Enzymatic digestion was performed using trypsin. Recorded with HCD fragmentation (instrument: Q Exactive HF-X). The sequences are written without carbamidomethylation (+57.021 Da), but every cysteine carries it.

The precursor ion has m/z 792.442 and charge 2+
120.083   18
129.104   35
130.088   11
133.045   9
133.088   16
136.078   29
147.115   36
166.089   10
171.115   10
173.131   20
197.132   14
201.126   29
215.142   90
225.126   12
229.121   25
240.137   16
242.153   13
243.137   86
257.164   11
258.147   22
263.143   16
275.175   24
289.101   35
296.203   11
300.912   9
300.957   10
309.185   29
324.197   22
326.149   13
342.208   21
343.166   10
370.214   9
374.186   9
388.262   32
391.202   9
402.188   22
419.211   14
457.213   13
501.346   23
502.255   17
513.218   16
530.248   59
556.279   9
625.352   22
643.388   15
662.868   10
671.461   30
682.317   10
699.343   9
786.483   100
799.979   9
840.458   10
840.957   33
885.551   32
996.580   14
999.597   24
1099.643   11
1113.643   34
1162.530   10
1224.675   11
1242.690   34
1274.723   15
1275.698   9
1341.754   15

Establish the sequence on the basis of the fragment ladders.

Precursor neutral mass is 1582.869 Da (m/z 792.442, charge state 2+).

Stepping through the y ions from the C-terminus, beginning from water plus a proton (19.018):
y1 147.115: +128.097 = K
y2 275.175: +128.060 = Q
y3 388.262: +113.087 = L/I
y4 501.346: +113.084 = L/I
y6 671.461: +170.115 = a gap, perhaps A + V, or G + L/I
y7 786.483: +115.022 = a mass that would fit D
y8 885.551: +99.068 = V
y9 999.597: +114.046 = N
y10 1113.643: +114.046 = N
y11 1242.690: +129.047 = E
y12 1341.754: +99.064 = V
End of the y ladder to MH+: 242.12 = a gap, perhaps E + L/I, or K + N

Starting from a proton (1.007), the b series reads from the N-terminus:
b2 243.137: +242.130 = a gap, perhaps E + L/I, or K + N
b3 342.208: +99.071 = V
b? 699.343: +357.135 = an unread stretch

Combined: {242.130}VENNV{115.022}{170.115}LLQK. These steps give only the mass of each gap. L stands for leucine or isoleucine, which have the same mass.

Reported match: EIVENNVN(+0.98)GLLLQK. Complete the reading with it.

242.130 Da is EI, whose residues add up to 242.127.
115.022 Da is N(+0.98), whose residues add up to 115.027.
170.115 Da is GL, whose residues add up to 170.106.
The whole peptide comes to 1582.857 Da, against 1582.869 measured.

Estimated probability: 99%
Peak assignments:
129.104 y1-H2O
130.088 y1-NH3
147.115 y1
171.115 int(GL)
201.126 int(VE-CO)
215.142 a2
225.126 b2-H2O
229.121 int(VE)
242.153 int(LQ)
243.137 b2
257.164 y2-H2O
258.147 y2-NH3
275.175 y2
324.197 b3-H2O
342.208 b3
343.166 int(VEN)
388.262 y3
457.213 int(VENN)
501.346 y4
662.868 y12-NH3²⁺
671.461 y6
682.317 b6-NH3
699.343 b6
786.483 y7
885.551 y8
999.597 y9
1113.643 y10
1224.675 y11-H2O
1242.690 y11
1341.754 y12